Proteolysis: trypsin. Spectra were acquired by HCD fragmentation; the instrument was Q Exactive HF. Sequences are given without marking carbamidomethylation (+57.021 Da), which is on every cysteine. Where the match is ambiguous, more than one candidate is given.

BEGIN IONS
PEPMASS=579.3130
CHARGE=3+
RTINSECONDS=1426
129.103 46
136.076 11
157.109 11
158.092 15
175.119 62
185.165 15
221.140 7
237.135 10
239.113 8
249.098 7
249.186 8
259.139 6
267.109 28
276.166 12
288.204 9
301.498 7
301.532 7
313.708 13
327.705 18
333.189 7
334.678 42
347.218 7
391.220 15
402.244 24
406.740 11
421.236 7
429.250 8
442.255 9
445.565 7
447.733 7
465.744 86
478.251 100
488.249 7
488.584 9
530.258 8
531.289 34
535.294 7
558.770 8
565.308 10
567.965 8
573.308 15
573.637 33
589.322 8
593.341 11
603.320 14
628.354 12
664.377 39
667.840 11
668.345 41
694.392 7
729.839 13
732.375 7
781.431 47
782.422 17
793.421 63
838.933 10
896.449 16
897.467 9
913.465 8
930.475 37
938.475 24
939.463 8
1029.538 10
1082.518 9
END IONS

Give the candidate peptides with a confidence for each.
RRVLEGEDLHEQVR
Probability correct: 99%
Other possibilities: n/a

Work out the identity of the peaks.
b2²⁺ at 157.11; y1-NH3 at 158.09; y1 at 175.12; int HE-CO at 239.11; int HE-H2O at 249.10; int HE at 267.11; b5²⁺ at 327.71; y5²⁺ at 334.68; y6²⁺ at 391.22; y3 at 402.24; b8²⁺ at 478.25; y4 at 531.29; p-H2O³⁺ at 573.31; p-NH3³⁺ at 573.64; b10²⁺ at 603.32; b11²⁺ at 667.84; y5 at 668.35; b6-NH3 at 694.39; y6 at 781.43; y7 at 896.45; b8-NH3 at 938.48; y9 at 1082.52

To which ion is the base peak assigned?
The peak at m/z 478.251 is b8²⁺: the first 8 residues (RRVLEGED), charge 2+.

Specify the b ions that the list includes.
b2, b5, b8, b10 and b11.